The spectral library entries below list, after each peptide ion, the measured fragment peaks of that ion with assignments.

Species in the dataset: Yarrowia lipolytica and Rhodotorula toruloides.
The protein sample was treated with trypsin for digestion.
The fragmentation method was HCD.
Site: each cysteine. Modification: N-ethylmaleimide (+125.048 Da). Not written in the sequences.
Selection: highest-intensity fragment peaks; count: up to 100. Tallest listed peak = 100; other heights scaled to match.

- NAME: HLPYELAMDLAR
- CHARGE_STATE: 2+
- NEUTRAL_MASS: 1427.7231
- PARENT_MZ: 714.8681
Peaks
110.071 ... 7.2 imm H
130.950 ... 3.0
130.963 ... 1.0
136.075 ... 2.4 imm Y
175.119 ... 1.9 y1
178.134 ... 2.4
178.320 ... 1.2
200.103 ... 1.3
206.129 ... 1.1
223.155 ... 31.6 a2
233.128 ... 1.2
251.150 ... 52.0 b2
359.240 ... 3.9 y3
390.166 ... 1.2 PYE internal
503.255 ... 1.2
589.798 ... 4.6 y10++
646.340 ... 2.9 y11++
676.346 ... 2.0 y6
705.857 ... 1.1 precursor-H2O++
789.428 ... 2.4 y7
875.480 ... 1.2
918.472 ... 2.4 y8
922.950 ... 1.4
949.949 ... 1.2
996.514 ... 1.1
1015.494 ... 2.2
1070.497 ... 1.2 b9
1081.531 ... 2.3 y9
1178.586 ... 100.0 y10
1210.601 ... 1.1
1291.669 ... 2.3 y11
END
Chance of being right: 99%

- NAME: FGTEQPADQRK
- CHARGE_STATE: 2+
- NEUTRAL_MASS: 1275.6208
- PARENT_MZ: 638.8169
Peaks
110.070 ... 1.7
115.932 ... 1.2
120.080 ... 11.0 imm F
120.383 ... 1.2
129.065 ... 1.6
129.101 ... 2.2 y1-H2O
138.574 ... 1.6
144.266 ... 1.8
147.112 ... 2.3 y1
148.203 ... 2.8
148.224 ... 11.1
150.893 ... 1.6
155.866 ... 1.7
159.076 ... 2.2 GT internal
159.540 ... 2.0
170.043 ... 1.7
175.118 ... 2.7
178.320 ... 4.5
203.102 ... 2.8 TE-CO internal
205.096 ... 6.9 b2
213.085 ... 4.1 TE-H2O internal
231.096 ... 3.6 TE internal
240.095 ... 2.5 EQ-H2O internal
258.106 ... 5.0 EQ internal
260.139 ... 2.2
270.109 ... 2.2
285.134 ... 3.2
288.132 ... 5.8 b3-H2O
303.176 ... 5.5
303.212 ... 2.4 y2
306.143 ... 10.7 b3
336.814 ... 1.9
357.699 ... 4.3 y6++
359.155 ... 4.9 TEQ internal
389.179 ... 4.7
397.215 ... 2.4
399.167 ... 4.5
407.192 ... 2.3 a4
412.721 ... 3.4 y7-H2O++
413.215 ... 7.4 y7-NH3++
414.245 ... 3.4 y3-NH3
416.180 ... 3.2 GTEQ internal
417.177 ... 9.9 b4-H2O
421.726 ... 2.6 y7++
431.272 ... 24.8 y3
432.269 ... 3.4
435.187 ... 7.6 b4
452.213 ... 6.9
477.243 ... 4.0 y8-H2O++
486.253 ... 2.9 y8++
487.819 ... 2.2
491.214 ... 1.8
528.263 ... 3.0 y9-NH3++
536.772 ... 8.3 y9++
537.286 ... 2.8
545.238 ... 7.0 b5-H2O
546.299 ... 4.5 y4
560.812 ... 2.3
563.247 ... 9.1 b5
565.286 ... 10.2 y10++
565.779 ... 3.1
586.295 ... 7.4
593.749 ... 2.8
611.297 ... 3.2
617.333 ... 4.4 y5
620.809 ... 3.5
621.799 ... 2.5
622.341 ... 2.8
629.811 ... 29.3 precursor-H2O++
696.366 ... 2.2 y6-H2O
697.368 ... 4.1 y6-NH3
714.390 ... 100.0 y6
825.426 ... 7.3 y7-NH3
842.451 ... 19.4 y7
846.360 ... 2.9 b8
902.364 ... 3.6
971.488 ... 7.4 y8
END
Chance of being right: 99%

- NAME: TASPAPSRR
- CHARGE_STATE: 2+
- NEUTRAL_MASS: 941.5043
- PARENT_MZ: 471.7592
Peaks
110.070 ... 6.1
112.086 ... 5.3 imm R-NH3
115.086 ... 2.9
116.069 ... 2.2
117.936 ... 2.6
117.944 ... 2.3
120.080 ... 2.4
127.294 ... 1.9
136.075 ... 9.6
141.102 ... 6.1 PA-CO internal
145.096 ... 30.6 a2
157.096 ... 6.1 SP-CO internal
158.091 ... 2.7 y1-NH3
169.096 ... 6.0 PA internal
173.077 ... 3.2
173.091 ... 42.3 b2
175.118 ... 31.0 y1
178.315 ... 7.9
185.091 ... 7.5 SP internal
205.519 ... 2.1
209.103 ... 2.3
238.118 ... 3.3 ASP-H2O internal
242.114 ... 4.6 b3-H2O
247.686 ... 2.2
251.148 ... 2.4
256.127 ... 8.2 ASP internal
258.155 ... 11.5 y4++
260.123 ... 13.7 b3
276.275 ... 2.6
287.132 ... 3.9
304.161 ... 3.6
333.687 ... 23.2 y6-NH3++
342.200 ... 85.6 y6++
368.197 ... 6.0
376.711 ... 7.9 y7-H2O++
377.203 ... 19.8 y7-NH3++
385.716 ... 100.0 y7++
388.209 ... 4.3
410.197 ... 3.1 b5-H2O
418.045 ... 2.7
421.235 ... 20.9 y8++
430.614 ... 3.8
433.203 ... 6.0
436.199 ... 3.2
439.622 ... 3.6
449.745 ... 51.0
453.226 ... 10.5
456.754 ... 12.7
462.754 ... 39.0 precursor-H2O++
498.277 ... 26.1 y4-NH3
509.283 ... 5.8 PAPSR internal
515.304 ... 19.5 y4
527.295 ... 6.1
548.231 ... 9.8
569.313 ... 10.5 y5-NH3
581.760 ... 3.7
586.340 ... 6.8 y5
596.316 ... 3.6
601.332 ... 3.8
614.334 ... 4.4
641.374 ... 3.3
649.282 ... 5.9
666.367 ... 22.5 y6-NH3
683.394 ... 34.2 y6
740.399 ... 3.3 a8
753.398 ... 12.3 y7-NH3
768.400 ... 14.7 b8
770.424 ... 14.1 y7
786.408 ... 16.2
END
Chance of being right: 99%

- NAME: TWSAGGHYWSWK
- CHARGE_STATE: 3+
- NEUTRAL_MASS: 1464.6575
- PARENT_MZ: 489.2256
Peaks
110.071 ... 2.0 imm H
129.066 ... 10.6 AG internal
129.102 ... 4.9 y1-H2O
130.065 ... 10.6
130.086 ... 4.3 y1-NH3
131.081 ... 6.6 SA-CO internal
132.081 ... 11.0
136.075 ... 1.8 imm Y
143.081 ... 1.1
147.113 ... 8.7 y1
159.076 ... 3.8 SA internal
159.091 ... 11.6 imm W
170.060 ... 1.9
187.086 ... 12.5
243.113 ... 1.3
252.109 ... 1.5 GGH internal
260.139 ... 43.6 a2
270.124 ... 1.2 b2-H2O
274.118 ... 1.7 WS internal
288.134 ... 18.9 b2
333.192 ... 5.3 y2
382.184 ... 3.2
392.166 ... 1.0
410.179 ... 4.5
420.225 ... 7.8 y3
444.209 ... 1.5
449.869 ... 5.2
453.717 ... 6.1 y6++
455.546 ... 1.0 y11+++
482.227 ... 4.4 y7++
483.223 ... 2.9 precursor-H2O+++
510.738 ... 25.0 y8++
545.247 ... 1.7
546.257 ... 17.0 y9++
563.250 ... 1.3
573.243 ... 4.9
580.768 ... 7.9 y10-H2O++
589.773 ... 100.0 y10++
601.253 ... 1.1
606.304 ... 8.1 y4
615.273 ... 1.1
638.283 ... 1.3
659.802 ... 3.0
665.293 ... 1.2
673.806 ... 1.4 y11-H2O++
674.301 ... 3.4 y11-NH3++
682.813 ... 6.3 y11++
688.285 ... 1.5
731.331 ... 1.3
741.314 ... 1.1
752.396 ... 1.0
759.321 ... 4.3
769.366 ... 11.3 y5
828.343 ... 3.2
846.353 ... 5.4
906.424 ... 3.3 y6
945.401 ... 1.0
963.443 ... 2.6 y7
1004.441 ... 1.2
1014.419 ... 2.7
1020.466 ... 11.3 y8
1032.430 ... 3.6
1091.501 ... 2.6 y9
1178.527 ... 1.5 y10
END
Chance of being right: 99%

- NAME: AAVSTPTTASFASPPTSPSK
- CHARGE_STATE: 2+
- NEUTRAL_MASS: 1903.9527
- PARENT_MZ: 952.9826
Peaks
115.086 ... 2.0 a2
119.956 ... 1.4
121.038 ... 1.6
143.080 ... 4.7 b2
155.054 ... 2.0
163.967 ... 3.3
163.980 ... 2.1
171.074 ... 2.1
171.112 ... 2.5 AV internal
178.324 ... 10.9
197.127 ... 6.0
199.107 ... 4.9 TP internal
242.112 ... 1.9
242.148 ... 11.2 b3
282.146 ... 2.7 SPP internal
298.174 ... 3.0
311.170 ... 5.7 b4-H2O
313.150 ... 12.1
329.182 ... 2.5 b4
331.160 ... 3.9
331.198 ... 10.0 y3
367.198 ... 5.3
385.211 ... 2.5 VSTP internal
394.208 ... 6.1
402.228 ... 2.5
412.218 ... 17.8 b5-H2O
430.230 ... 5.7 b5
441.612 ... 2.4
458.230 ... 2.8
470.253 ... 2.6
523.250 ... 3.3
541.387 ... 2.6
585.289 ... 3.2
616.330 ... 3.1 y6
658.316 ... 2.6
695.370 ... 3.0 y7-H2O
713.382 ... 58.5 y7
720.354 ... 3.1
729.372 ... 6.7 b8
738.371 ... 35.2 y15++
782.398 ... 3.9 b9-H2O
788.899 ... 6.6 y16++
800.415 ... 20.3 b9
871.452 ... 15.8 y9
934.972 ... 6.0
1018.520 ... 11.8 y10
1105.551 ... 31.4 b12
1145.550 ... 3.0
1176.589 ... 18.4 y12
1277.644 ... 8.6 y13
1378.675 ... 8.8 y14
1457.729 ... 5.9 y15-H2O
1475.301 ... 3.6
1475.736 ... 100.0 y15
1476.690 ... 4.7
1576.777 ... 7.6 y16
1663.827 ... 7.1 y17
END
Chance of being right: 99%